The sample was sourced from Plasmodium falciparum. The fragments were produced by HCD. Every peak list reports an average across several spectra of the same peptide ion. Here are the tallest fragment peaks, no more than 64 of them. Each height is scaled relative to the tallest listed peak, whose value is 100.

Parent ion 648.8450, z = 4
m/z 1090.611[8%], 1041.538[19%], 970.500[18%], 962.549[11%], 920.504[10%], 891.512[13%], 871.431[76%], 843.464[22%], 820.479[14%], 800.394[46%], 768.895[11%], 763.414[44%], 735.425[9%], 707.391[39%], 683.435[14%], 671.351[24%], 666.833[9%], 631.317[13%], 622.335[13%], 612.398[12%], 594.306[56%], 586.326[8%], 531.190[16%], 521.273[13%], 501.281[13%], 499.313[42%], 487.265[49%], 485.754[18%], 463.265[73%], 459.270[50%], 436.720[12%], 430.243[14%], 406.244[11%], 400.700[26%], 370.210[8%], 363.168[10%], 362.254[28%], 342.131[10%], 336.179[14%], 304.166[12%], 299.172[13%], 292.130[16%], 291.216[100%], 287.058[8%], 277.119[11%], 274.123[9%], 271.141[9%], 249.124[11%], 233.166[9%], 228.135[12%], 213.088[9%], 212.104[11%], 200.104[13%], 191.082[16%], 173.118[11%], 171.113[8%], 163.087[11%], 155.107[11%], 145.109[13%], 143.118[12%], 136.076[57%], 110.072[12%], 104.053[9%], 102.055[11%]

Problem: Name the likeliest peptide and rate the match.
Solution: (+144.10)-SINPDEAVAYGAAVQAAILMGDK(+144.10) (confident)

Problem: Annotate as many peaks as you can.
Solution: 102.055 = immonium E, 104.053 = immonium M, 136.076 = immonium Y, 143.118 = internal-AV-28, 145.109 = tag ion, 171.113 = internal-AV, 200.104 = internal-QA, 212.104 = internal-NP, 213.088 = internal-PD, 228.135 = internal-IN, 271.141 = internal-QAA, 291.216 = y1, 292.130 = internal-AYG, 299.172 = internal-AVQ, 342.131 = internal-PDE, 363.168 = internal-AYGA, 370.210 = internal-AAVQ, 406.244 = y2, 459.270 = b3, 463.265 = y3, 594.306 = y4, 671.351 = b5, 707.391 = y5, 800.394 = b6, 820.479 = y6, 871.431 = b7, 891.512 = y7, 962.549 = y8, 970.500 = b8, 1041.538 = b9, 1090.611 = y9

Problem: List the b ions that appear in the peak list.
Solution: b3, b5, b6, b7, b8 and b9.

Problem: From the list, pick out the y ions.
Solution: y1, y2, y3, y4, y5, y6, y7, y8 and y9.